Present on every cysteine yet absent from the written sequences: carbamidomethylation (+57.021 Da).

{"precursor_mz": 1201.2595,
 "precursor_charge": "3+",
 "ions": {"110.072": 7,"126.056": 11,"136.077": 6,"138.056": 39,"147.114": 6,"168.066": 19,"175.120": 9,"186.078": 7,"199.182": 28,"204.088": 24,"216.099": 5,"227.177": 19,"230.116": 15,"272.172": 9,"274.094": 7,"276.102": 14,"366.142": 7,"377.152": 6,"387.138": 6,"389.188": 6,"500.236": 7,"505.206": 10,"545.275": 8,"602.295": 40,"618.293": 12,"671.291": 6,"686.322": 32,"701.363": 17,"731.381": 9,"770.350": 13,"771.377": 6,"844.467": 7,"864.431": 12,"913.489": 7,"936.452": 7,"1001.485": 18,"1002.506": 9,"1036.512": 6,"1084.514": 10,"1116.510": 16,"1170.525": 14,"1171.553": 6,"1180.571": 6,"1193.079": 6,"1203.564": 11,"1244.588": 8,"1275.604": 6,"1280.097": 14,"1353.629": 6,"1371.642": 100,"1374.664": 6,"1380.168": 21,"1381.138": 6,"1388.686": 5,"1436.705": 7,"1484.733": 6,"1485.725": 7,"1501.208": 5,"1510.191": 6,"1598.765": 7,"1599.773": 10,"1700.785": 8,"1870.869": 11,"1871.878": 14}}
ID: LITQM(ox)QLSLAESEASLGNTNIPASDHYVGPN(-nh3)GFK (speculative, 35%) or other (fair, 65%)
Marked peaks: 147.114 = y1 +K; 545.275 = y5; 602.295 = y6 +G; 701.363 = y7 +V; 864.431 = y8 +Y; 1001.485 = y9 +H; 1116.510 = y10 +D; 1203.564 = y11 +S; 1371.642 = y13 +PA; 686.322 = y13^2; 1484.733 = y14 +I; 1598.765 = y15 +N; 1870.869 = y18 +GNT; 227.177 = b2 +LI; 731.381 = b6; 844.467 = b7 +L; 216.099 = y4-NH3^2; 1353.629 = y13-H2O; 913.489 = b8-H2O; 199.182 = a2; 230.116 = TQ internal; 276.102 = QM(ox) internal; 377.152 = TQM(ox) internal; 389.188 = M(ox)QL internal; 505.206 = TQM(ox)Q internal; 110.072 = imm. H; 136.077 = imm. Y; 1485.725 = y14+i; 1599.773 = y15+i; 1871.878 = y18+i

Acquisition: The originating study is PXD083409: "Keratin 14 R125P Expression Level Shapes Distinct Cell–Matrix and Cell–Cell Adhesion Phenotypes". Species of origin: Homo sapiens. Sample conditions: material: integrin adhesion complexes from keratinocytes; time: 72 h culture; extract: DTBP-crosslinked integrin adhesion complex isolation, in-gel trypsin digestion. Proteolytic enzyme: trypsin. Source instrument: Q Exactive HF.